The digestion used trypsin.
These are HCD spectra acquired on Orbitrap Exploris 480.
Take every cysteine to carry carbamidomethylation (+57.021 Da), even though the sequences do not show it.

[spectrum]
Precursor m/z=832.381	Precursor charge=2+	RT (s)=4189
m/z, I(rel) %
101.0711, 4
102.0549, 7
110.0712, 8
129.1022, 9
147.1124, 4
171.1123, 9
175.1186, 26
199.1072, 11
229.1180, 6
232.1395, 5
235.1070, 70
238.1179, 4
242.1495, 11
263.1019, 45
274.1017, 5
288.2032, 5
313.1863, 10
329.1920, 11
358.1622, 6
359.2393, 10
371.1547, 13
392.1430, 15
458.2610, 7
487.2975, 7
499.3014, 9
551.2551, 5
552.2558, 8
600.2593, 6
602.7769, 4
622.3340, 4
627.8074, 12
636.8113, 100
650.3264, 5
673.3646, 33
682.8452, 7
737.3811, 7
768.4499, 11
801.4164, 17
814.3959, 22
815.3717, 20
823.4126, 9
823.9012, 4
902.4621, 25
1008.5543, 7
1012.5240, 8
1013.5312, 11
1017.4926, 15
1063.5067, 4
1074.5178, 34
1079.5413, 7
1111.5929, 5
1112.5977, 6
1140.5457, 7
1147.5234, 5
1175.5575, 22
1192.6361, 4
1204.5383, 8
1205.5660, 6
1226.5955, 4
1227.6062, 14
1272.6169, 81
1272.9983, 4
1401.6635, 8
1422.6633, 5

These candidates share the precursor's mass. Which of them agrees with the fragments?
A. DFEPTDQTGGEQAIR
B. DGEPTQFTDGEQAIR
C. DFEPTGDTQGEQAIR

Candidate C. b and y ions with a match: 12 for A, 5 for B and 15 for C.

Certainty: 99%
Peaks accounted for:
175.1186 y1 +R
288.2032 y2 +I
359.2393 y3 +A
487.2975 y4 +Q
673.3646 y6 +GE
801.4164 y7 +Q
902.4621 y8 +T
1017.4926 y9 +D
1074.5178 y10 +G
1175.5575 y11 +T
1272.6169 y12 +P
636.8113 y12²⁺
1401.6635 y13 +E
263.1019 b2 +DF
392.1430 b3 +E
627.8074 y12-H2O²⁺
235.1070 a2
171.1123 PT-CO internal
199.1072 PT internal
274.1017 TGD internal
313.1863 QAI internal
371.1547 PTGD internal
600.2593 PTGDTQ internal
101.0711 Q immonium
102.0549 E immonium